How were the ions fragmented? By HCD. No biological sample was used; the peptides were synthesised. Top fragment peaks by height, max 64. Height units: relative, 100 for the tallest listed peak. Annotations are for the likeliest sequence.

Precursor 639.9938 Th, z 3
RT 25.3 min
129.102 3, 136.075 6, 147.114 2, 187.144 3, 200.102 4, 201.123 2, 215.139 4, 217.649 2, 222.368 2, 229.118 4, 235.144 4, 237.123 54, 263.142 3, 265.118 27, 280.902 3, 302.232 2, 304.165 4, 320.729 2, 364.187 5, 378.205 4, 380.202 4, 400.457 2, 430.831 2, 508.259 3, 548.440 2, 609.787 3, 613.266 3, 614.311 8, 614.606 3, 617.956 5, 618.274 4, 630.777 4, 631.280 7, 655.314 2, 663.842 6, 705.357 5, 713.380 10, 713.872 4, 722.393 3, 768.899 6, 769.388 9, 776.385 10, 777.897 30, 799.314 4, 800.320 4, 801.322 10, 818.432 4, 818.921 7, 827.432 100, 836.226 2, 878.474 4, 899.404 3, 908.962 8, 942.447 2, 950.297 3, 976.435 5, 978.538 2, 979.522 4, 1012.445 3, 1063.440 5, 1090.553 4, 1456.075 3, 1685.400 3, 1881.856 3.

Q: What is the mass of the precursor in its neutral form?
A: Neutral mass = 3 × (m/z − 1.00728) = 1916.960 Da.

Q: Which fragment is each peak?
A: y_1 at 147.114, y_6 at 705.357, y_7 at 776.385, y_10 at 1090.553, y_11^2 at 614.311, y_12^2 at 663.842, y_13^2 at 713.380, y_14^2 at 777.897, y_15^2 at 827.432, y_16^2 at 908.962, b_2 at 265.118, b_3 at 364.187, y_1-H2O at 129.102, y_14-H2O^2 at 768.899, y_14-NH3^2 at 769.388, y_15-H2O^2 at 818.432, y_15-NH3^2 at 818.921, a_2 at 237.123, internal-AQ at 200.102, internal-VE-CO at 201.123, internal-VE at 229.118, imm. Y at 136.075

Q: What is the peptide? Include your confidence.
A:
1. TYVEVVHQSVAQNSTQK (99%)

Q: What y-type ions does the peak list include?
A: y1, y6, y7, y10, y11, y12, y13, y14, y15 and y16.